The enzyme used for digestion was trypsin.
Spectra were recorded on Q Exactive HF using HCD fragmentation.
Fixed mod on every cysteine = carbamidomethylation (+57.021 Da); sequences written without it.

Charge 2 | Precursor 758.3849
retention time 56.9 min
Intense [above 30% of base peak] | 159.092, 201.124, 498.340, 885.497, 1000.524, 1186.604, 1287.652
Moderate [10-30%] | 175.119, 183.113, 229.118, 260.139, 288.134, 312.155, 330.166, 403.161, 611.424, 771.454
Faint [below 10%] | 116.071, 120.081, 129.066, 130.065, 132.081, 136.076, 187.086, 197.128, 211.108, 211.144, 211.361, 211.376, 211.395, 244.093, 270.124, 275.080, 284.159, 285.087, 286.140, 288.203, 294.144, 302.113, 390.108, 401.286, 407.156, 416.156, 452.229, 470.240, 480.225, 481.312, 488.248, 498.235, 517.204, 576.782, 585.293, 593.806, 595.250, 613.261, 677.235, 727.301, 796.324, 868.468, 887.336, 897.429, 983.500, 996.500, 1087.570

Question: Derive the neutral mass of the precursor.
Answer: The calculation (m/z − 1.00728) × 2 returns 1514.755 Da.

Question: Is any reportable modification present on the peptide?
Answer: The answer is no.

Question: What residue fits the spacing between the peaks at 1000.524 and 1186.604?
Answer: Subtraction gives 186.080, which matches the residue mass of tryptophan (W) (186.079).

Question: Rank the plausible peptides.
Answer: EVTWDNCLPLLR, probability 0.99

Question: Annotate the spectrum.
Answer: 159.09 (W immonium), 175.12 (y1), 201.12 (a2), 211.11 (b2-H2O), 211.14 (int(LP)), 229.12 (b2), 260.14 (int(TW-CO)), 270.12 (int(TW-H2O)), 275.08 (int(NC)), 288.13 (int(TW)), 288.20 (y2), 302.11 (int(WD)), 312.16 (b3-H2O), 330.17 (b3), 390.11 (int(DNC)), 401.29 (y3), 403.16 (int(TWD)), 416.16 (int(WDN)), 481.31 (y4-NH3), 498.24 (b4-H2O), 498.34 (y4), 517.20 (int(TWDN)), 585.29 (y9-NH3 2+), 593.81 (y9 2+), 611.42 (y5), 613.26 (b5-H2O), 727.30 (b6-H2O), 771.45 (y6), 868.47 (y7-NH3), 885.50 (y7), 887.34 (b7-H2O), 983.50 (y8-NH3), 1000.52 (y8), 1186.60 (y9), 1287.65 (y10)

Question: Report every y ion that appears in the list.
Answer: y1, y2, y3, y4, y5, y6, y7, y8, y9 and y10.

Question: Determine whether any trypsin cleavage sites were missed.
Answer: The peptide contains none.